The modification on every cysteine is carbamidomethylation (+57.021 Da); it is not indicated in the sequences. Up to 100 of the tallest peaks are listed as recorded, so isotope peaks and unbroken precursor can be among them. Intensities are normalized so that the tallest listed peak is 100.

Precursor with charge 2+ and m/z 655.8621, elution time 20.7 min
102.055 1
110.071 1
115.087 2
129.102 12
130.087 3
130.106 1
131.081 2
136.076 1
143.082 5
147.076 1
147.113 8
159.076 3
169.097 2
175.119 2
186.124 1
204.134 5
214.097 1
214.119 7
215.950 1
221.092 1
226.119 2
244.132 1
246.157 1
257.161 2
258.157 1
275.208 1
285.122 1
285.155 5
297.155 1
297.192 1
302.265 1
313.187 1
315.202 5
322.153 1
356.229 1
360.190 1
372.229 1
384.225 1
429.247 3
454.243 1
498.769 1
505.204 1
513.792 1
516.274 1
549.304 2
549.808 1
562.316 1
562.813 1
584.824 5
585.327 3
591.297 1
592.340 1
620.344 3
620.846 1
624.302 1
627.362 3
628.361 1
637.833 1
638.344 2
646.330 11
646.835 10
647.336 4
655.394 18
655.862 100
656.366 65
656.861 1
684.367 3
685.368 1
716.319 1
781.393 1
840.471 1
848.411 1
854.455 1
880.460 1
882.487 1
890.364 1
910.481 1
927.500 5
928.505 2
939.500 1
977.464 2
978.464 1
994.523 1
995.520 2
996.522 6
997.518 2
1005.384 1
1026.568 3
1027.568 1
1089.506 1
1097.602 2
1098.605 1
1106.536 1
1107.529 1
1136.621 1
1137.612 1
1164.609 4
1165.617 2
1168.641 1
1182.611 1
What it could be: {"AAAAVSRPASGGPAK": "very strong"}
Error: -0.5 ppm | Source protein: Uncharacterized protein (Esi_0048_0111, D7G2R0) | Position in protein: 303-317 | Taxon: Ectocarpus siliculosus
What each peak is:
115.087 → a2
129.102 → y1-H2O
130.087 → y1-NH3
130.106 → y1-H2O 13C
131.081 → int(AS-CO)
143.082 → b2
147.113 → y1
159.076 → int(AS)
169.097 → int(PA)
186.124 → a3
214.119 → b3
226.119 → int(GPA)
257.161 → a4
285.155 → b4
297.192 → y3-H2O
313.187 → int(AAAV)
315.202 → y3
356.229 → a5
384.225 → b5
429.247 → y5
498.769 → b12 2+
513.792 → y11 2+
516.274 → y6
549.304 → y12 2+
549.808 → y12 2+ 13C
584.824 → y13 2+
585.327 → y13 2+ 13C
620.344 → y14 2+
620.846 → y14 2+ 13C
627.362 → b7
628.361 → b7 13C
655.862 → precursor 2+
656.366 → precursor 2+ 13C
684.367 → y8
685.368 → y8 13C
840.471 → y9
882.487 → b10
910.481 → y10-NH3
927.500 → y10
928.505 → y10 13C
939.500 → b11
996.522 → b12
997.518 → b12 13C
1026.568 → y11
1027.568 → y11 13C
1097.602 → y12
1098.605 → y12 13C
1136.621 → a14
1164.609 → b14
1165.617 → b14 13C
1168.641 → y13

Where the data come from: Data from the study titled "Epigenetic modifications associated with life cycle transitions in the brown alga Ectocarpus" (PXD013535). The sample analysed here came from Ectocarpus siliculosus. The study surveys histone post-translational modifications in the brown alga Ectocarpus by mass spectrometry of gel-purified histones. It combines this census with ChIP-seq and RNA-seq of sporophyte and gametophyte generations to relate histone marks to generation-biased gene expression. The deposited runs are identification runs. Recorded for this sample: strain: Ec32; material: histones from isolated nuclei; extract: acid-extracted histones, SDS-PAGE gel band, protease digest. Protease for the digest: trypsin. Measured on Q Exactive HF-X (HCD).